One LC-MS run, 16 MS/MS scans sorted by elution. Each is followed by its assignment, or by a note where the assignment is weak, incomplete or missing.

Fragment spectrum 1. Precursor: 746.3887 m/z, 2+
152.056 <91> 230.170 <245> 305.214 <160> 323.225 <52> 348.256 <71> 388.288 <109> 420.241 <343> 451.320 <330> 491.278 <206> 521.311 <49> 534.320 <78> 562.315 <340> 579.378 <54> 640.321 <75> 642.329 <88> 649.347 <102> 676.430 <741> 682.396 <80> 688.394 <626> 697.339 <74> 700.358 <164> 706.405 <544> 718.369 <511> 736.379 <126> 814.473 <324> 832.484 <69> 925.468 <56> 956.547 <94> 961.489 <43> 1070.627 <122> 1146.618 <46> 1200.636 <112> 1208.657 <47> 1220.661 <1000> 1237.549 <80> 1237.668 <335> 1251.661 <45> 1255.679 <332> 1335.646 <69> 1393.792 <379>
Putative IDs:
- (+304.21)-DAASS(+79.97)PQK(+304.21)	confident, 98%
Error: +0.1 ppm
Stretches of unproven order: none
Assignments:
451.320	y1
579.378	y2
676.430	y3
420.241	b1
491.278	b2
562.315	b3
649.347	b4
832.484	y5-H3PO4
718.369	b5-H3PO4
534.320	a3
305.214	cleaved tag

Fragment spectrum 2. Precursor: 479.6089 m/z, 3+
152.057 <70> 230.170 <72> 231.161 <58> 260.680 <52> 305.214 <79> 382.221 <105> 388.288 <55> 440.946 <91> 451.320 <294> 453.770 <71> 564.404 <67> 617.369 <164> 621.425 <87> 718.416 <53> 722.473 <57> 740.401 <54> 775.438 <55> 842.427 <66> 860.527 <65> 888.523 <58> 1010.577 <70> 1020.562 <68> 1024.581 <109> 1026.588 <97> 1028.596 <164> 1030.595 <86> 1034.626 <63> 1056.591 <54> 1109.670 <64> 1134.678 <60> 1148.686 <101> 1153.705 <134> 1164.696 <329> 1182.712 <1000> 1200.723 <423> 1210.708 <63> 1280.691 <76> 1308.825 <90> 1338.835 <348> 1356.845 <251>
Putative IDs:
- (+304.21)-RSS(+79.97)TGLK(+304.21)	likely, 65%
- (+304.21)-RS(+79.97)STGLK(+304.21)	unlikely, 30%
Assignments (first sequence):
451.320	y1
564.404	y2
621.425	y3
722.473	y4
231.161	b1^2+
617.369	b3-H3PO4
718.416	b4-H3PO4
775.438	b5-H3PO4
888.523	b6-H3PO4
305.214	cleaved tag

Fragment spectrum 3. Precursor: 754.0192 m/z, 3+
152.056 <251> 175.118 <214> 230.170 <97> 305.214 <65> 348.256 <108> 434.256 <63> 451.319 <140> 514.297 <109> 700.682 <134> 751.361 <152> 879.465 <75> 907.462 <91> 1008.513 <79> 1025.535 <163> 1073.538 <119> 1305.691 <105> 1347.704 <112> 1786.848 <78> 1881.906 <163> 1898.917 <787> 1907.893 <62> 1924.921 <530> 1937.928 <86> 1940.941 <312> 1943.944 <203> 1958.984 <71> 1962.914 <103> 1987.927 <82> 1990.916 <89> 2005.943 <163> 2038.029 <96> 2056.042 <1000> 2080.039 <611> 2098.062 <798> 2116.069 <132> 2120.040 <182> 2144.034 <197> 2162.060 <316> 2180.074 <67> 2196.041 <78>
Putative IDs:
- (+304.21)-EMADRM(+15.99)T(+79.97)PEREPLER	probable, 90%
Error: +0.4 ppm
Stretches of unproven order: M2-D4, M6-T7, P8-E11, P12-E14
Assignments:
175.118	y1
514.297	y4
1025.535	y8
434.256	b1
751.361	b4
907.462	b5
1008.513	y8-NH3
879.465	a5
305.214	cleaved tag

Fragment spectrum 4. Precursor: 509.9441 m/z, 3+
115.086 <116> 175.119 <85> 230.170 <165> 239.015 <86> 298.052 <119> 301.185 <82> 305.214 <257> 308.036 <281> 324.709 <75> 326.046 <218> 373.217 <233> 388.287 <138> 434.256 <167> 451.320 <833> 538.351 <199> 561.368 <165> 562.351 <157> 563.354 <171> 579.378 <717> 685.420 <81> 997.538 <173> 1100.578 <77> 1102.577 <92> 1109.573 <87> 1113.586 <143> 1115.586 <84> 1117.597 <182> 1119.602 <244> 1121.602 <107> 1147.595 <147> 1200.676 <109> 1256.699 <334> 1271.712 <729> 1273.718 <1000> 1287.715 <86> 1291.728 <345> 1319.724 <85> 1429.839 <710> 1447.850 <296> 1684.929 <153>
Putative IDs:
- (+304.21)-RSQS(+79.97)FSK(+304.21)	likely, 65%
- (+304.21)-RS(+79.97)QSFSK(+304.21)	unlikely, 25%
Assignments (first sequence):
451.320	y1
538.351	y2
685.420	y3
373.217	b4-H3PO4^2+
305.214	cleaved tag

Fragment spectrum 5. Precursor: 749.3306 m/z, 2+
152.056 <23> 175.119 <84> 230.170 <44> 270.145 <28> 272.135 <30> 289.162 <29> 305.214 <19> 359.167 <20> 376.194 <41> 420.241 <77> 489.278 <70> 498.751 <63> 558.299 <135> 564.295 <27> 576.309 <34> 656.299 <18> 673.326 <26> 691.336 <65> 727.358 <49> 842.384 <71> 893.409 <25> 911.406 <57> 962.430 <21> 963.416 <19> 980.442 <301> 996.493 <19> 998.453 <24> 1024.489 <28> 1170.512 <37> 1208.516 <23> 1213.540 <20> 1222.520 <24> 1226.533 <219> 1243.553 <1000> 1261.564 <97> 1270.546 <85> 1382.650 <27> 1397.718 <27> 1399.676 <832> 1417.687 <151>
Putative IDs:
- (+304.21)-DSGYDS(+79.97)LSNR	confident, 99%
Error: -0.2 ppm
Stretches of unproven order: S2-G3
Assignments:
175.119	y1
289.162	y2
376.194	y3
489.278	y4
420.241	b1
564.295	b3
727.358	b4
842.384	b5
272.135	y2-NH3
359.167	y3-NH3
558.299	y5-H3PO4
673.326	y6-H3PO4
893.409	y8-H3PO4
980.442	y9-H3PO4
911.406	b6-H3PO4
1024.489	b7-H3PO4
305.214	cleaved tag

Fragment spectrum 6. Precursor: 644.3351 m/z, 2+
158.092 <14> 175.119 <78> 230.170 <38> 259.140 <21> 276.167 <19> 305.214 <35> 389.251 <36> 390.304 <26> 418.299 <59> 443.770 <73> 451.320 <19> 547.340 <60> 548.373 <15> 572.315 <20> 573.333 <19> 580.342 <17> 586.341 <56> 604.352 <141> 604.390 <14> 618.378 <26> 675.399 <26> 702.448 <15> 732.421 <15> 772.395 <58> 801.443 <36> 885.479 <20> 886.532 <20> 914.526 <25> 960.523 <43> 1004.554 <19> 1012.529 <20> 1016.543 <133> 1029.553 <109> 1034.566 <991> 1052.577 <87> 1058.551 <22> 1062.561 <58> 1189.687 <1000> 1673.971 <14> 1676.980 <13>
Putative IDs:
- (+304.21)-LEAGGS(+79.97)LTR	probable, 90%
Error: +0.0 ppm
Stretches of unproven order: none
Assignments:
175.119	y1
276.167	y2
389.251	y3
418.299	b1
547.340	b2
618.378	b3
675.399	b4
732.421	b5
158.092	y1-NH3
259.140	y2-NH3
572.315	y6-H3PO4
772.395	y8-H3PO4
801.443	b6-H3PO4
914.526	b7-H3PO4
390.304	a1
305.214	cleaved tag

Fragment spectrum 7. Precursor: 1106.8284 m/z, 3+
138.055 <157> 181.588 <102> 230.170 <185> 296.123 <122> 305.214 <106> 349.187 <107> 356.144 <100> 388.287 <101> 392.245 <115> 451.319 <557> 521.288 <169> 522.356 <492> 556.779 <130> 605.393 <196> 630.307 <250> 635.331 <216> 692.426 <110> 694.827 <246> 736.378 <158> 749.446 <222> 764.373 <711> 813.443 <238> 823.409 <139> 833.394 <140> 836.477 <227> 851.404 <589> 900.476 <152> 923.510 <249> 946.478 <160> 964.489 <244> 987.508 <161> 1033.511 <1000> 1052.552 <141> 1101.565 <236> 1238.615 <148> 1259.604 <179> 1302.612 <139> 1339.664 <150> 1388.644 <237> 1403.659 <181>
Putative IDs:
- (+304.21)-SENESLS(+79.97)PEESENVTGEESSGSM(+15.99)AK(+304.21)	confident, 99%
Error: +0.2 ppm
Stretches of unproven order: S7-V14, G16-E18, G21-M23
Assignments:
451.319	y1
522.356	y2
813.443	y5
900.476	y6
987.508	y7
1302.612	y10
1403.659	y11
392.245	b1
521.288	b2
635.331	b3
764.373	b4
851.404	b5
964.489	b6
605.393	y3-CH4SO
692.426	y4-CH4SO
749.446	y5-CH4SO
836.477	y6-CH4SO
923.510	y7-CH4SO
1052.552	y8-CH4SO
1238.615	y10-CH4SO
1339.664	y11-CH4SO
833.394	b5-H2O
946.478	b6-H2O
1033.511	b7-H3PO4
1259.604	b9-H3PO4
1388.644	b10-H3PO4
736.378	a4
823.409	a5
356.144	internal-PEE
305.214	cleaved tag

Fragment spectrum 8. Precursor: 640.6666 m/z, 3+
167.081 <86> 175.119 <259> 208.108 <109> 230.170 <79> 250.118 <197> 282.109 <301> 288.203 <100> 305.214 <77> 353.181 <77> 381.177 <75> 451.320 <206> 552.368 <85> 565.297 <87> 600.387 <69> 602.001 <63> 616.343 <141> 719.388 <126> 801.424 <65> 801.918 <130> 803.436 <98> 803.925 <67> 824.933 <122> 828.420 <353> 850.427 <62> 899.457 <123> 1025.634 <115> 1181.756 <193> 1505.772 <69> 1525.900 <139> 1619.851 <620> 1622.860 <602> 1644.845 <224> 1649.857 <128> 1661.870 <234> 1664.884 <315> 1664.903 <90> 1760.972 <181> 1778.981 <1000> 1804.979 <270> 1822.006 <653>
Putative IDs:
- (+304.21)-MEITIRNS(+79.97)PYRR	likely, 70%
- (+304.21)-MEIT(+79.97)IRNSPYRR	unlikely, 15%
Assignments (first sequence):
175.119	y1
565.297	b2
616.343	b8-H3PO4^2+
305.214	cleaved tag

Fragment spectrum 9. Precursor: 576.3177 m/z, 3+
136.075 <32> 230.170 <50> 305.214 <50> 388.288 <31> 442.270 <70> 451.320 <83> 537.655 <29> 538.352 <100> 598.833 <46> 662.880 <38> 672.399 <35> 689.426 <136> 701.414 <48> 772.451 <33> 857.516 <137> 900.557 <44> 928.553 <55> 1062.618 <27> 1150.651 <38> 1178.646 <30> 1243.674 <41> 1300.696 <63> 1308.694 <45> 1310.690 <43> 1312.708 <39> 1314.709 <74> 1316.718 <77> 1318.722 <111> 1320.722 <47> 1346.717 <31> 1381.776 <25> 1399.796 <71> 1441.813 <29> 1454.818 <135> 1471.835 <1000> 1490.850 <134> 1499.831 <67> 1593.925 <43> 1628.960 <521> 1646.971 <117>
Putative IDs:
- (+304.21)-LRDVS(+79.97)AYSK(+304.21)	confident, 99%
Error: +0.1 ppm
Stretches of unproven order: L1-D3, V4-S5
Assignments:
451.320	y1
538.352	y2
701.414	y3
772.451	y4
689.426	b3
672.399	b3-NH3
857.516	b5-H3PO4
928.553	b6-H3PO4
1178.646	b8-H3PO4
136.075	imm Y
305.214	cleaved tag

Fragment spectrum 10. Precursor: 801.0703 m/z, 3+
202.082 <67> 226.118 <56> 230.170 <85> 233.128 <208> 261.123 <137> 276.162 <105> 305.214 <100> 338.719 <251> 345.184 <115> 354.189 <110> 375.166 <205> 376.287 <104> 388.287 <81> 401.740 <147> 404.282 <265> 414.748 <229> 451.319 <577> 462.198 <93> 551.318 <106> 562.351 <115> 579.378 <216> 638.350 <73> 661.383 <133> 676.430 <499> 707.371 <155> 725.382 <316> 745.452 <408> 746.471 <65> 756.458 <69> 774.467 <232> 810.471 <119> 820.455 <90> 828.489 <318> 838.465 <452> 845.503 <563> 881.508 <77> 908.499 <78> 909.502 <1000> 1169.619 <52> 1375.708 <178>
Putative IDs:
- (+304.21)-VM(+15.99)SSLAPYNSSTS(+79.97)PQK(+304.21)	probable, 90%
Error: -0.1 ppm
Stretches of unproven order: P7-Y8, N9-S13
Assignments:
451.319	y1
579.378	y2
676.430	y3
338.719	y3^2+
404.282	b1
551.318	b2
638.350	b3
725.382	b4
838.465	b5
909.502	b6
1169.619	b8
562.351	y2-NH3
745.452	y4-H3PO4
661.383	b4-CH4SO
707.371	b4-H2O
774.467	b5-CH4SO
820.455	b5-H2O
845.503	b6-CH4SO
376.287	a1
810.471	a5
881.508	a6
202.082	internal-NS
226.118	internal-PQ
233.128	internal-PY-CO
261.123	internal-PY
375.166	internal-PYN
462.198	internal-PYNS
305.214	cleaved tag

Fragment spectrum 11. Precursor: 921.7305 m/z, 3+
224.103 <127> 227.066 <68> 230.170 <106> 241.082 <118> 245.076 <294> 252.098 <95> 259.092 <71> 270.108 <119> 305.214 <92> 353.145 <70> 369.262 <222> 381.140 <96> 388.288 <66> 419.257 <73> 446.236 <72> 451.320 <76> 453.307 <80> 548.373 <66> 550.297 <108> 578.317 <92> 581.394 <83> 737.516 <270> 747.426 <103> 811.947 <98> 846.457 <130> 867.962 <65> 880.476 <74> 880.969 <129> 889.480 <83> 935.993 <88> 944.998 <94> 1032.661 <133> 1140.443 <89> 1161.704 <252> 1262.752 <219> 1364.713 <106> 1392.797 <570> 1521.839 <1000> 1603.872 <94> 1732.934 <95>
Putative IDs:
- (+304.21)-K(+304.21)PAQETEETS(+79.97)SQES(+79.97)AEED	possible, 60%
- (+304.21)-K(+304.21)PAQETEETS(+79.97)S(+79.97)QESAEED	unlikely, 25%
Assignments (first sequence):
737.516	b1
369.262	b1^2+
453.307	b3^2+
1392.797	b7
1521.839	b8
811.947	b9^2+
245.076	y2-H2O
846.457	b10-H3PO4^2+
241.082	internal-EE-H2O
259.092	internal-EE
305.214	cleaved tag

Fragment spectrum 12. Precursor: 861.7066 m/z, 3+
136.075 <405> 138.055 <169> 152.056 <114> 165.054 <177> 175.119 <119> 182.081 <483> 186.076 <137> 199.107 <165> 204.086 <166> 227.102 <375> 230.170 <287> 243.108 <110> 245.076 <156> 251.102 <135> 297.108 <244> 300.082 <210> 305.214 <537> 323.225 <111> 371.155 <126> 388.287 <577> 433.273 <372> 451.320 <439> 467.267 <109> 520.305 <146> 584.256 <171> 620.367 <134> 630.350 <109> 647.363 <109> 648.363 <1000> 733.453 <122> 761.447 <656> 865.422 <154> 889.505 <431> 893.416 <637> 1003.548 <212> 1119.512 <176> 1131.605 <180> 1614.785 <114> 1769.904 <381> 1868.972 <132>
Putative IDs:
- (+304.21)-QSQIQNQQSSDLDS(+79.97)DVEDY	possible, 40%
- (+304.21)-QSQIQNQQS(+79.97)SDLDSDVEDY	unlikely, 30%
- (+304.21)-QSQIQNQQSS(+79.97)DLDSDVEDY	unlikely, 25%
Assignments (first sequence):
182.081	y1
297.108	y2
433.273	b1
520.305	b2
648.363	b3
761.447	b4
889.505	b5
1003.548	b6
1131.605	b7
630.350	b3-H2O
620.367	a3
733.453	a4
243.108	internal-QN
245.076	internal-ED
136.075	imm Y
305.214	cleaved tag

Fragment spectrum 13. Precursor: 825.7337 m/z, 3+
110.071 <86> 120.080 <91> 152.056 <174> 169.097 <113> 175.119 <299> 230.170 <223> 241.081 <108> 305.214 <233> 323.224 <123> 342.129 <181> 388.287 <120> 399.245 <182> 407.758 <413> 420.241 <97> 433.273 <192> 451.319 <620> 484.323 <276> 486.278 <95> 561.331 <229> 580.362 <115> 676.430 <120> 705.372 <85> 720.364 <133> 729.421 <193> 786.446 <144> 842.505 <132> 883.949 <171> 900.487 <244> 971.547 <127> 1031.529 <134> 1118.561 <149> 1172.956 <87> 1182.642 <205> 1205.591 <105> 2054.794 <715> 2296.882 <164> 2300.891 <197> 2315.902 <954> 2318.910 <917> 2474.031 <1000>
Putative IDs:
- (+304.21)-QQVS(+79.97)LESNSSMNSNTPLVR	confident, 99%
Error: -0.2 ppm
Stretches of unproven order: V3-N8, S13-T15, P16-V18
Assignments:
175.119	y1
484.323	y4
786.446	y7
900.487	y8
1031.529	y9
1118.561	y10
1205.591	y11
433.273	b1
561.331	b2
729.421	b4-H3PO4
842.505	b5-H3PO4
971.547	b6-H3PO4
305.214	cleaved tag

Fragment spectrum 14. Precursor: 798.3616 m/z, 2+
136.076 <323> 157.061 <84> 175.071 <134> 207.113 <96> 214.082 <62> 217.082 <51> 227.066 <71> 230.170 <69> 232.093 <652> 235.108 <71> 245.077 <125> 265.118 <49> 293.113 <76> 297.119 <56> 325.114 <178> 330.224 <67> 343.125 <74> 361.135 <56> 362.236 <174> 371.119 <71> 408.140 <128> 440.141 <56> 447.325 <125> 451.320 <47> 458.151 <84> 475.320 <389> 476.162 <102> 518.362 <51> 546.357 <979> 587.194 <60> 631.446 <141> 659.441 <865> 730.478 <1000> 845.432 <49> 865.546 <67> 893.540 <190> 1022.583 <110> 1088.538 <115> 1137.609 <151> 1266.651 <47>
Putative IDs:
- (+304.21)-GIAIAYEDEGS(+79.97)S	possible, 55%
- (+304.21)-GIAIAYEDEGSS(+79.97)	possible, 40%
Assignments (first sequence):
362.236	b1
475.320	b2
546.357	b3
659.441	b4
730.478	b5
893.540	b6
1022.583	b7
1137.609	b8
1266.651	b9
175.071	y2-H3PO4
232.093	y3-H3PO4
361.135	y4-H3PO4
476.162	y5-H3PO4
447.325	a2
518.362	a3
631.446	a4
865.546	a6
207.113	internal-AY-CO
217.082	internal-ED-CO
227.066	internal-ED-H2O
235.108	internal-AY
245.077	internal-ED
265.118	internal-YE-CO
293.113	internal-YE
408.140	internal-YED
136.076	imm Y

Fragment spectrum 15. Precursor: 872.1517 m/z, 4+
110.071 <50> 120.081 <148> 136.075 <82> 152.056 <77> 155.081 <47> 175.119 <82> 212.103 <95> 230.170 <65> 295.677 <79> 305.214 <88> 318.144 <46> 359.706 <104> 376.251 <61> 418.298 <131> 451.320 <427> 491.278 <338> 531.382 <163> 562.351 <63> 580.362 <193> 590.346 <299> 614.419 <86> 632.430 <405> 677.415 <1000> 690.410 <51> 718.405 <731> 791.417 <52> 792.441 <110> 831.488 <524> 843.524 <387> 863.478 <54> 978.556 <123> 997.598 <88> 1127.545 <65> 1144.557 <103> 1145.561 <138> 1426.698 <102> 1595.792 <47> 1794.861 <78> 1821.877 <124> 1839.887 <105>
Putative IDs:
- (+304.21)-ADVQLFM(+15.99)ADDAYSHHS(+79.97)GVDYADPEK(+304.21)	possible, 40%
- (+304.21)-ADVQLFM(+15.99)ADDAYS(+79.97)HHSGVDYADPEK(+304.21)	unlikely, 35%
- (+304.21)-ADVQLFM(+15.99)ADDAYSHHSGVDY(+79.97)ADPEK(+304.21)	unlikely, 10%
- (+304.21)-ADVQLFM(+15.99)ADDAY(+79.97)SHHSGVDYADPEK(+304.21)	unlikely, 10%
Assignments (first sequence):
451.320	y1
580.362	y2
677.415	y3
792.441	y4
863.478	y5
376.251	b1
491.278	b2
590.346	b3
718.405	b4
831.488	b5
978.556	b6
562.351	a3
690.410	a4
110.071	imm H
120.081	imm F
136.075	imm Y
305.214	cleaved tag

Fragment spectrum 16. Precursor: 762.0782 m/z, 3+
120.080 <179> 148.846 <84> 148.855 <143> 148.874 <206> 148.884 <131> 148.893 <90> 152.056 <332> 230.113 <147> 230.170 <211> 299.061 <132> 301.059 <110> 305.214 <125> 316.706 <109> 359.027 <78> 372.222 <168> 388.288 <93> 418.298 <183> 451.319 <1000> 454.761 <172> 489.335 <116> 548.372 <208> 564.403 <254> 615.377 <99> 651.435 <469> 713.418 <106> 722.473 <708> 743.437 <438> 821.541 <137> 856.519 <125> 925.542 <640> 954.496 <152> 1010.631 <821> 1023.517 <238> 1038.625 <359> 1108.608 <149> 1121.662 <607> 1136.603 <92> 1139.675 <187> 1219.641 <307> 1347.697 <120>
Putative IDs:
- (+304.21)-LAGS(+79.97)QLS(+79.97)ITQVASIK(+304.21)	probable, 90%
- (+304.21)-LAGS(+79.97)QLSIT(+79.97)QVASIK(+304.21)	unlikely, 10%
Error: -0.4 ppm
Stretches of unproven order: G3-L6, S7-Q10
Assignments (first sequence):
451.319	y1
564.403	y2
651.435	y3
722.473	y4
821.541	y5
418.298	b1
489.335	b2
954.496	b6
615.377	b4-H3PO4
743.437	b5-H3PO4
856.519	b6-H3PO4
1023.517	b7-H3PO4
1136.603	b8-H3PO4
230.113	internal-TQ
305.214	cleaved tag

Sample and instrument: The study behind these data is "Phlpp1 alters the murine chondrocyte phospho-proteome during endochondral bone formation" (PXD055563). Source species: Mus musculus. Recorded for this sample: material: chondrocytes; extract: phosphopeptide enriched (Fe-NTA); fraction: 03. Digestion of the proteins employed trypsin. Which instrument? Orbitrap Fusion Lumos.